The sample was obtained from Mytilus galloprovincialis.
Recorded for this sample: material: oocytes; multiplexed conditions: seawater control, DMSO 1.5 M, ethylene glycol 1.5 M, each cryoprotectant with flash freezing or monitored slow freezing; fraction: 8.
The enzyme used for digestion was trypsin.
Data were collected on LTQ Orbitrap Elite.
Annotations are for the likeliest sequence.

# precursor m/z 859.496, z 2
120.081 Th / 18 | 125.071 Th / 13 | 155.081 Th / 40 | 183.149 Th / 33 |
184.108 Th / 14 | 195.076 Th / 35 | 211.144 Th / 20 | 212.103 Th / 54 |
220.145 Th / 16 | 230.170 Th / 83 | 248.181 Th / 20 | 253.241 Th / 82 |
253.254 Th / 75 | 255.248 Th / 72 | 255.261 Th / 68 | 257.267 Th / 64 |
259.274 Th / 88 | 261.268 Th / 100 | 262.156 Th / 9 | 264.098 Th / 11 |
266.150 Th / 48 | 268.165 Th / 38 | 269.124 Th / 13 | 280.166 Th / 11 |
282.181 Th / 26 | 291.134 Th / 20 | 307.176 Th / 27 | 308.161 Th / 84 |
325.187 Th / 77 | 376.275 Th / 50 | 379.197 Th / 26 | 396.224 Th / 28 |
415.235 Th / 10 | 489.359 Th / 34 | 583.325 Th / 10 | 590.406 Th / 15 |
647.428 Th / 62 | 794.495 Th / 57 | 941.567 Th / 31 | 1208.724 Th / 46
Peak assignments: 376.28: y1+ +K[+229.1629] | 489.36: y2+ +L | 590.41: y3+ +T | 647.43: y4+ +G | 794.50: y5+ +F | 941.57: y6+ +F | 1208.72: y9+ +PGL | 212.10: b2+ +NP | 325.19: b3+ +L | 396.22: b4+ +A | 195.08: b2-NH3+ | 307.18: b3-H2O+ | 308.16: b3-NH3+ | 379.20: b4-NH3+ | 184.11: a2+ | 155.08: internal PG | 183.15: internal PL-CO | 211.14: internal PL | 268.17: internal PGL | 269.12: internal NPG | 282.18: internal PLA | 415.24: internal PGLF | 120.08: F immonium | 230.17: whole tag
Peptide: NPLANPGLFFGTLK[+229.1629] [99%]
Modifications: a TMT 6/10/11-plex tag on K14 | Molecular formula: C79[13C]4H129N18[15N]O20 | Monoisotopic mass: 1716.9766 Da | Bond coverage: 10 of 13 | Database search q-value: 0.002 | Source protein: Acyl-CoA dehydrogenase family member 9 (MGAL_10B005387, A0A8B6GUY1) | Position in protein: 484-497 | Protein's organism: Mytilus galloprovincialis | Neutral mass: 1716.977 Da